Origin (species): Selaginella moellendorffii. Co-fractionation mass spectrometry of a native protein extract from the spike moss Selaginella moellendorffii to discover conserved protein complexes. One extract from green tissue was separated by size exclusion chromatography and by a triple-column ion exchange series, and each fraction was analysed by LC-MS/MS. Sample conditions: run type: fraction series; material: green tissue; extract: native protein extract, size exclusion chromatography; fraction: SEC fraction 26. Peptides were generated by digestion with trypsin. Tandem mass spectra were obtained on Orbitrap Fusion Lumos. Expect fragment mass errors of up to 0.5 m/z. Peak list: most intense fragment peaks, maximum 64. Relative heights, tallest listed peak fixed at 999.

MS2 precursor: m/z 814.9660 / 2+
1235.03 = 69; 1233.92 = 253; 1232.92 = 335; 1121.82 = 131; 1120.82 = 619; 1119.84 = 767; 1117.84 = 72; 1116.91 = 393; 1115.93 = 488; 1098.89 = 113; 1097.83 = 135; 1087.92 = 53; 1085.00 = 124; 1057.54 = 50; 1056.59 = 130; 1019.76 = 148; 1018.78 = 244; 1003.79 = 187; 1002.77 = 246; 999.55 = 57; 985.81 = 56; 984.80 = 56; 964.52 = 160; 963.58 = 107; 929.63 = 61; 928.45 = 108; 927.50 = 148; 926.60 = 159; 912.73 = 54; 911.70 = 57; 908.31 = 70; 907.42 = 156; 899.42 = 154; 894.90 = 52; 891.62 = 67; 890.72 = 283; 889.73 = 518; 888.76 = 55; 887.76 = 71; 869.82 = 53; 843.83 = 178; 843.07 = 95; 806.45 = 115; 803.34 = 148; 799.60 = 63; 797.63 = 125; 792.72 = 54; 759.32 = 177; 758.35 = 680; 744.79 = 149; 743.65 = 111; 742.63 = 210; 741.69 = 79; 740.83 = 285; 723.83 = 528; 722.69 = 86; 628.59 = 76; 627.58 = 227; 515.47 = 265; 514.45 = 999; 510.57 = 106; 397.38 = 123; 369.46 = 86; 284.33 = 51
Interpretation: LLGLITEFDIPLER (0.99)
Mods: none | Explained intensity: 64% | Bond coverage: 8 of 13 | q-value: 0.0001 | Residues whose order the peaks leave open: L1-G3, P11-R14
What each peak is:
1235.03 = 69 (unknown); 1233.92 = 253 (y10+i); 1232.92 = 335 (y10); 1121.82 = 131 (unknown); 1120.82 = 619 (y9+i); 1119.84 = 767 (y9); 1117.84 = 72 (unknown); 1116.91 = 393 (b10+i); 1115.93 = 488 (b10); 1098.89 = 113 (b10-H2O+i); 1097.83 = 135 (b10-H2O); 1087.92 = 53 (a10); 1085.00 = 124 (unknown); 1057.54 = 50 (unknown); 1056.59 = 130 (unknown); 1019.76 = 148 (y8+i); 1018.78 = 244 (y8); 1003.79 = 187 (b9+i); 1002.77 = 246 (b9); 999.55 = 57 (unknown); 985.81 = 56 (unknown); 984.80 = 56 (b9-H2O); 964.52 = 160 (unknown); 963.58 = 107 (unknown); 929.63 = 61 (unknown); 928.45 = 108 (unknown); 927.50 = 148 (unknown); 926.60 = 159 (unknown); 912.73 = 54 (unknown); 911.70 = 57 (unknown); 908.31 = 70 (unknown); 907.42 = 156 (unknown); 899.42 = 154 (unknown); 894.90 = 52 (unknown); 891.62 = 67 (unknown); 890.72 = 283 (y7+i); 889.73 = 518 (y7); 888.76 = 55 (unknown); 887.76 = 71 (b8); 869.82 = 53 (b8-H2O); 843.83 = 178 (unknown); 843.07 = 95 (unknown); 806.45 = 115 (p-H2O^2); 803.34 = 148 (unknown); 799.60 = 63 (unknown); 797.63 = 125 (unknown); 792.72 = 54 (unknown); 759.32 = 177 (unknown); 758.35 = 680 (unknown); 744.79 = 149 (unknown); 743.65 = 111 (y6+i); 742.63 = 210 (y6); 741.69 = 79 (b7+i); 740.83 = 285 (b7); 723.83 = 528 (unknown); 722.69 = 86 (b7-H2O); 628.59 = 76 (y5+i); 627.58 = 227 (y5); 515.47 = 265 (y4+i); 514.45 = 999 (y4); 510.57 = 106 (b5); 397.38 = 123 (b4); 369.46 = 86 (a4); 284.33 = 51 (b3)